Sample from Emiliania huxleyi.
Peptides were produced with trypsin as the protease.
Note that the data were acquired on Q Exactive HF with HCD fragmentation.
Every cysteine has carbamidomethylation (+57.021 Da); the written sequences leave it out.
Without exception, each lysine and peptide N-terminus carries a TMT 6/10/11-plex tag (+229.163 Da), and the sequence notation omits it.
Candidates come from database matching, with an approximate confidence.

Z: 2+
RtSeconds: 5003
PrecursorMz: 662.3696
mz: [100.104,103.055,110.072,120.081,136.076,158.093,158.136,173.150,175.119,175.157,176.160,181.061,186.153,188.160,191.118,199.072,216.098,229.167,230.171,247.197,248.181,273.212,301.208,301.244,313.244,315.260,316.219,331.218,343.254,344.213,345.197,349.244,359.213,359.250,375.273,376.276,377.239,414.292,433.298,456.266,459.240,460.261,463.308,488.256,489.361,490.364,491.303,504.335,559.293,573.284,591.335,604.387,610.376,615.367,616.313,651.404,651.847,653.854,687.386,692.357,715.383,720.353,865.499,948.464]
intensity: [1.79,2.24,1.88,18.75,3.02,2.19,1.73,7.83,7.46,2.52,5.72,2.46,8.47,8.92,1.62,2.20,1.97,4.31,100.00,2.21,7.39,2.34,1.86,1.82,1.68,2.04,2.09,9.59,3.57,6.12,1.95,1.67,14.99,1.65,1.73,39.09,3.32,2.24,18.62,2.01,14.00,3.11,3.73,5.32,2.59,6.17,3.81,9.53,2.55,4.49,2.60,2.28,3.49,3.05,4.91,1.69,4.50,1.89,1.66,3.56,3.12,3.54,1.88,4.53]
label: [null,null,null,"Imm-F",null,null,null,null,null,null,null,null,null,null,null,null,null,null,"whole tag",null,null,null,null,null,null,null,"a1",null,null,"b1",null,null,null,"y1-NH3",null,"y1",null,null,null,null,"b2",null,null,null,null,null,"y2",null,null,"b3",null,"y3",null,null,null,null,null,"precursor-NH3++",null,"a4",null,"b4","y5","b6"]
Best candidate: NDNFIDK
Match probability: 0.99
Monoisotopic mass: 1322.7236 Da
Mass error: +0.8 ppm
Matched intensity: 51%
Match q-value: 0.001
Protein match: Photosystem I assembly protein Ycf3 (ycf3, Q4G394)
Location: 5-11